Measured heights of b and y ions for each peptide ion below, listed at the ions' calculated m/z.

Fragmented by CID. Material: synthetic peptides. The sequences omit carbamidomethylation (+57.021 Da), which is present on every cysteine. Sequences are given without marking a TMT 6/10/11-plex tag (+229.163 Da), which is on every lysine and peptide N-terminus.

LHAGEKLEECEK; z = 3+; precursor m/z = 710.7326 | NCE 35
343.25, 21 <b1>
376.28, 17 <y1>
480.31, 21 <b2>
505.32, 7 <y2>
518.76, 1 <y6^2>
547.84, 23 <b6^2>
551.35, 11 <b3>
604.38, 24 <b7^2>
608.37, 12 <b4>
665.35, 25 <y3>
668.90, 54 <b8^2>
697.39, 44 <y7^2>
733.42, 34 <b9^2>
737.41, 11 <b5>
761.91, 3 <y8^2>
790.42, 51 <y9^2>
794.39, 21 <y4>
813.44, 2 <b10^2>
825.94, 47 <y10^2>
877.96, 17 <b11^2>
894.47, 100 <y11^2>
923.43, 13 <y5>
1036.52, 9 <y6>
1393.78, 2 <y7>

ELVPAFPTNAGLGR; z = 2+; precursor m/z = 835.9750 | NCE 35
359.21, 19 <b1>
472.30, 39 <b2>
473.28, 6 <y5>
571.37, 51 <b3>
668.42, 1 <b4>
739.46, 4 <b5>
785.43, 11 <y8>
886.52, 8 <b6>
932.49, 4 <y9>
1003.53, 3 <y10>
1084.62, 1 <b8>
1100.58, 100 <y11>
1199.65, 10 <y12>
1312.74, 7 <y13>

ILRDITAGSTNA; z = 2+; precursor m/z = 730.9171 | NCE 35
343.25, 6 <b1>
449.20, 3 <y5>
456.34, 3 <b2>
471.30, 3 <b6^2>
503.25, 2 <y10^2>
506.82, 5 <b7^2>
520.24, 2 <y6>
535.33, 5 <b8^2>
578.85, 7 <b9^2>
612.44, 5 <b3>
621.28, 3 <y7>
629.37, 18 <b10^2>
686.39, 100 <b11^2>
734.37, 2 <y8>
840.55, 5 <b5>
941.60, 5 <b6>
1005.50, 2 <y10>
1012.64, 7 <b7>
1069.66, 5 <b8>
1118.58, 7 <y11>
1156.69, 5 <b9>
1257.74, 3 <b10>

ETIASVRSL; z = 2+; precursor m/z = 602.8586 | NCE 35
219.13, 4 <y2>
359.21, 24 <b1>
375.24, 3 <y3>
460.26, 16 <b2>
474.30, 4 <y4>
493.80, 100 <b7^2>
537.31, 32 <b8^2>
561.34, 8 <y5>
573.34, 22 <b3>
632.37, 18 <y6>
644.38, 27 <b4>
731.41, 28 <b5>
745.46, 14 <y7>
830.48, 15 <b6>
846.50, 38 <y8>

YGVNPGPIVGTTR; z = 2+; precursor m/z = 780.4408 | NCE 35
377.21, 3 <y3>
393.23, 17 <b1>
400.73, 4 <y8^2>
434.24, 8 <y4>
449.26, 5 <y9^2>
450.26, 25 <b2>
506.28, 1 <y10^2>
533.30, 8 <y5>
549.32, 41 <b3>
584.33, 4 <y12^2>
646.39, 6 <y6>
663.37, 95 <b4>
743.44, 15 <y7>
760.42, 11 <b5>
800.46, 14 <y8>
817.44, 22 <b6>
897.52, 100 <y9>
914.49, 3 <b7>
1011.56, 55 <y10>
1027.58, 22 <b8>
1110.63, 9 <y11>
1126.65, 26 <b9>
1167.65, 46 <y12>
1183.67, 11 <b10>
1284.71, 3 <b11>
1385.76, 8 <b12>

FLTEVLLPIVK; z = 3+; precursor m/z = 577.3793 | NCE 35
343.24, 100 <y4^2>
376.28, 27 <y1>
377.24, 7 <b1>
399.79, 14 <y5^2>
456.33, 1 <y6^2>
475.34, 29 <y2>
490.32, 4 <b2>
505.86, 2 <y7^2>
588.43, 5 <y3>
677.45, 1 <y10^2>
685.48, 95 <y4>
798.57, 2 <y5>
819.48, 4 <b5>
932.57, 19 <b6>
1045.65, 37 <b7>

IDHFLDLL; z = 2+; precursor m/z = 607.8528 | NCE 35
371.71, 10 <b4^2>
428.25, 6 <b5^2>
458.28, 2 <b2>
485.76, 100 <b6^2>
542.31, 31 <b7^2>
595.34, 8 <b3>
742.41, 6 <b4>
855.49, 5 <b5>
970.52, 4 <b6>

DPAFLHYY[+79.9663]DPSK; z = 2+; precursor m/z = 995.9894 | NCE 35
345.20, 19 <b1>
376.28, 13 <y1>
442.25, 2 <b2>
463.31, 3 <y2>
513.29, 5 <b3>
560.36, 100 <y3>
609.77, 4 <y7^2>
660.36, 13 <b4>
666.32, 2 <y8^2>
675.39, 3 <y4>
739.85, 1 <y9^2>
773.44, 19 <b5>
775.37, 6 <y10^2>
823.89, 44 <y11^2>
910.50, 15 <b6>
918.42, 13 <y5>
1073.56, 7 <b7>
1081.48, 12 <y6>
1218.54, 17 <y7>
1316.59, 2 <b8>
1331.62, 6 <y8>
1431.62, 70 <b9>
1478.69, 4 <y9>
1549.73, 3 <y10>
1615.70, 2 <b11>
1646.78, 29 <y11>

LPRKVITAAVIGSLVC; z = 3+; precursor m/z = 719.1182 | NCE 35
278.12, 7 <y2>
343.25, 1 <b1>
583.41, 49 <b6^2>
596.41, 1 <b3>
633.94, 3 <b7^2>
648.34, 6 <y6>
669.46, 6 <b8^2>
704.97, 18 <b9^2>
754.51, 39 <b10^2>
811.05, 37 <b11^2>
839.56, 24 <b12^2>
883.08, 70 <b13^2>
907.05, 3 <y15^2>
939.62, 60 <b14^2>
953.67, 1 <b4>
989.15, 100 <b15^2>
990.53, 21 <y10>

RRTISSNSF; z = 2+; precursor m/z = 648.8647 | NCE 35
253.12, 4 <y2>
386.27, 9 <b1>
422.27, 2 <b5^2>
454.19, 1 <y4>
465.79, 6 <b6^2>
522.81, 34 <b7^2>
541.23, 4 <y5>
542.37, 12 <b2>
566.33, 100 <b8^2>
755.36, 2 <y7>
756.50, 1 <b4>
911.46, 13 <y8>